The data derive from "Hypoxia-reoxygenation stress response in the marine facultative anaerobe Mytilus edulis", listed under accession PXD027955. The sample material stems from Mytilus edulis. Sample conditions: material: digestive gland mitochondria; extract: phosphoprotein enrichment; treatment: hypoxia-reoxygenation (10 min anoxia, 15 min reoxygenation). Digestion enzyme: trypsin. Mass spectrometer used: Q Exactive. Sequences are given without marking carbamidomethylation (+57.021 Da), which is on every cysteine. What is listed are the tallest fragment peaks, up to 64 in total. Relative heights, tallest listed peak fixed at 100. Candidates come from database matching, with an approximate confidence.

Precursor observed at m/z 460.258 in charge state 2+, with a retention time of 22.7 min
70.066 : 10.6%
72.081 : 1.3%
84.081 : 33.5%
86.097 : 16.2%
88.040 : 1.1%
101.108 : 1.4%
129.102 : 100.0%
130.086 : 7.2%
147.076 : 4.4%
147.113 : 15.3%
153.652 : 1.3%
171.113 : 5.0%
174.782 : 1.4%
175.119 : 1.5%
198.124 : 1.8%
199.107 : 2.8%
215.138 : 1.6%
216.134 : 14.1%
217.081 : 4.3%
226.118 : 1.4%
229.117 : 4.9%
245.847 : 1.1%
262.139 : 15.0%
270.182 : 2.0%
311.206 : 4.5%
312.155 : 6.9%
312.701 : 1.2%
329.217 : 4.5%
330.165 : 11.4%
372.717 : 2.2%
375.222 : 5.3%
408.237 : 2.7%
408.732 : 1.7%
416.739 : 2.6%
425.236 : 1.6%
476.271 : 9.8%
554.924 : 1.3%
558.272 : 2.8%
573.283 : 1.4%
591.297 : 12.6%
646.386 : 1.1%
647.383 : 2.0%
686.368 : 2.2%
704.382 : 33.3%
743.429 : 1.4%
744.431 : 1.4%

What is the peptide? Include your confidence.
SKLDTLDK
Conf.: 99%

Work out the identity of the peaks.
Imm-K-NH3 at 84.081, Imm-L/I at 86.097, Imm-D at 88.040, Imm-K at 101.108, y1-H2O at 129.102, y1-NH3 at 130.086, y1 at 147.113, b2-H2O at 198.124, b2-NH3 at 199.107, TL internal at 215.138, b2 at 216.134, DT internal at 217.081, LD internal at 229.117, y2 at 262.139, b3-H2O at 311.206, LDT-H2O internal at 312.155, b3 at 329.217, LDT internal at 330.165, y3 at 375.222, y7^2 at 416.739, y4 at 476.271, y5-H2O at 573.283, y5 at 591.297, y6-H2O at 686.368, y6 at 704.382